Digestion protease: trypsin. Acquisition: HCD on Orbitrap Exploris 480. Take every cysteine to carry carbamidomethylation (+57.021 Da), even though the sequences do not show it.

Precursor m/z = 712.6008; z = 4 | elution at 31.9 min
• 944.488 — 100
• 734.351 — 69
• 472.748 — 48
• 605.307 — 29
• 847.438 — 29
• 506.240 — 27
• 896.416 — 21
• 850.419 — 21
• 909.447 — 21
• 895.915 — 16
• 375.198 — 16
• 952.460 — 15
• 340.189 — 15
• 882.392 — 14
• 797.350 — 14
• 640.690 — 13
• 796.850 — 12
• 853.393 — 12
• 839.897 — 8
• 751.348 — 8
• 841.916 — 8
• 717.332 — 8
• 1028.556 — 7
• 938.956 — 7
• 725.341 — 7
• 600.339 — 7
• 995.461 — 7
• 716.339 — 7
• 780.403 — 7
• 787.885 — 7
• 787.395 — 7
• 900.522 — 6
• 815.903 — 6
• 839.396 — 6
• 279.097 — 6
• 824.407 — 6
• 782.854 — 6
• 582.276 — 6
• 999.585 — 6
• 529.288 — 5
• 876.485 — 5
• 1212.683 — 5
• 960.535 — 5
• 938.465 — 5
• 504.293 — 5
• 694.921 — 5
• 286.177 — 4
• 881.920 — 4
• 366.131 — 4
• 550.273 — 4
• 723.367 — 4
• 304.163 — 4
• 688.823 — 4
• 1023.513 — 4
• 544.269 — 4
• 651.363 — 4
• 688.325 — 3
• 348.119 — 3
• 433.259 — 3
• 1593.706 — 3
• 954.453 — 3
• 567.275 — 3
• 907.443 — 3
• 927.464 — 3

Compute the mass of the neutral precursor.
2846.374 Da, which is the difference m/z − 1.00728 multiplied by 4.

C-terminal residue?
Arginine, written R.

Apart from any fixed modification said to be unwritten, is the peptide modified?
No, nothing to report.

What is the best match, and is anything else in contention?
VVPHAFEEPKYFEGCLPIEVMAER [0.99]

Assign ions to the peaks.
304.16 [y2+]; 340.19 [internal PIE]; 375.20 [y3+]; 433.26 [b4+]; 472.75 [y8++]; 504.29 [b5+]; 506.24 [y4+]; 529.29 [y9++]; 544.27 [b14+++]; 605.31 [y5+]; 651.36 [b6+]; 716.34 [y6-H2O+]; 717.33 [y6-NH3+]; 734.35 [y6+]; 780.40 [b7+]; 787.40 [b13++]; 815.90 [b14++]; 847.44 [y7+]; 895.92 [b15++]; 896.42 [b15++ iso1]; 909.45 [b8+]; 927.46 [y8-NH3+]; 944.49 [y8+]; 952.46 [b16++]

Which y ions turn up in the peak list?
y2, y3, y4, y5, y6, y7, y8 and y9.

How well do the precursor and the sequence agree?
The m/z calculates to 712.6016, so the error is -1.1 ppm.

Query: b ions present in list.
b4, b5, b6, b7, b8, b13, b14, b15 and b16.

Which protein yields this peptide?
Methylenetetrahydrofolate--tRNA-(uracil-5-)-methyltransferase TrmFO (trmFO, Q9S449), residues 215 to 238.